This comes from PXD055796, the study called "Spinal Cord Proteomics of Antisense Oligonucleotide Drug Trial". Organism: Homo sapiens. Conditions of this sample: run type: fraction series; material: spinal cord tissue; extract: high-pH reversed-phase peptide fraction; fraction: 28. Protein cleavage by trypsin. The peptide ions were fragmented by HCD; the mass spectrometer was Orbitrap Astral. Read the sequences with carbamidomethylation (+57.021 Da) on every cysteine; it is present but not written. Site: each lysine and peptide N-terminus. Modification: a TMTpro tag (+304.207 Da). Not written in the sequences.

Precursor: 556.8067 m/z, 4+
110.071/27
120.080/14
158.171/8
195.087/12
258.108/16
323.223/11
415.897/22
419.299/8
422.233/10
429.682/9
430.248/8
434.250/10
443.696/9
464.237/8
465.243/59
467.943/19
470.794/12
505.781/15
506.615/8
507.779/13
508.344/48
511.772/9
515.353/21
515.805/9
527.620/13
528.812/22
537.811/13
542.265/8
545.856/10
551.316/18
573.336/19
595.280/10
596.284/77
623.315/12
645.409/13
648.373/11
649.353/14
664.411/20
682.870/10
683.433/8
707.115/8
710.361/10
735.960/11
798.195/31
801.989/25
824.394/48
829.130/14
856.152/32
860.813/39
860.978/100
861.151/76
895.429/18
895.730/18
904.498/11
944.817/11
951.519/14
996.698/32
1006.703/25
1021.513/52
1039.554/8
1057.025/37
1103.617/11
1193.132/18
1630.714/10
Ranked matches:
  CMLDAALATLNTHGK	99%
Formula: C83[13C]14H164N22[15N]4O28S2
Mass error: -1.1 ppm
Matched intensity: 28%
Cleavages seen: 8 of 14
Protein match: Stalled ribosome sensor GCN1 (GCN1, Q92616)
Taxon: Homo sapiens
Neutral mass: 2223.198 Da
Fragment matches:
110.071	immonium H
258.108	DAA internal
422.233	y5-NH3 2+
465.243	b1
508.344	y2
528.812	y7-H2O 2+
537.811	y7 2+
573.336	y8 2+
596.284	b2
645.409	y3
824.394	b4
895.429	b5